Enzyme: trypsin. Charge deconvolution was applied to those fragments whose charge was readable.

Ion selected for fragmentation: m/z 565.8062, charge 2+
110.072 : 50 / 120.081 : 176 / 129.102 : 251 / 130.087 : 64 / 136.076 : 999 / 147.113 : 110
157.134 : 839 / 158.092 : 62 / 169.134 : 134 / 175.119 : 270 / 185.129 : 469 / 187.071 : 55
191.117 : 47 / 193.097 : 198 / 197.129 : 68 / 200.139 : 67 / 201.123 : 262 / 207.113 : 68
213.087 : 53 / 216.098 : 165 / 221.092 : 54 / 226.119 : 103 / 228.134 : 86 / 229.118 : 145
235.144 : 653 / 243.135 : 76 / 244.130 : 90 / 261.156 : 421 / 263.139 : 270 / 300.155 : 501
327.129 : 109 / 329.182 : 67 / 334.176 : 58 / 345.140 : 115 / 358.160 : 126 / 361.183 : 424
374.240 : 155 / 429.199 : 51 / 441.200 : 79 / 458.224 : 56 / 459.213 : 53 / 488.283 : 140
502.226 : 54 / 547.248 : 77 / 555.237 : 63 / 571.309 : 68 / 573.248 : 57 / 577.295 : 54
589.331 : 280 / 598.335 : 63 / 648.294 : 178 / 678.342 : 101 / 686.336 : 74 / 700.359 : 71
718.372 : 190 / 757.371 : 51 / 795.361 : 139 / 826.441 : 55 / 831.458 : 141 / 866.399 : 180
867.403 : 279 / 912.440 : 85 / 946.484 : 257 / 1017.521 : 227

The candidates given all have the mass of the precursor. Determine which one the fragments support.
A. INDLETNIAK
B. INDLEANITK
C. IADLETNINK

Which one? C, IADLETNINK. Matched b and y ions by option: 4 for A, 3 for B and 12 for C.

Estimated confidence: 99%
Fragment annotation:
147.113,y1
261.156,y2
374.240,y3
488.283,y4
589.331,y5
718.372,y6
831.458,y7
946.484,y8
1017.521,y9
185.129,b2
300.155,b3
757.371,b7
129.102,y1-H2O
130.087,y1-NH3
244.130,y2-NH3
700.359,y6-H2O
157.134,a2
327.129,int(ETN-H2O)
329.182,int(TNI)
345.140,int(ETN)
358.160,int(DLE)
429.199,int(ADLE)
458.224,int(LETN)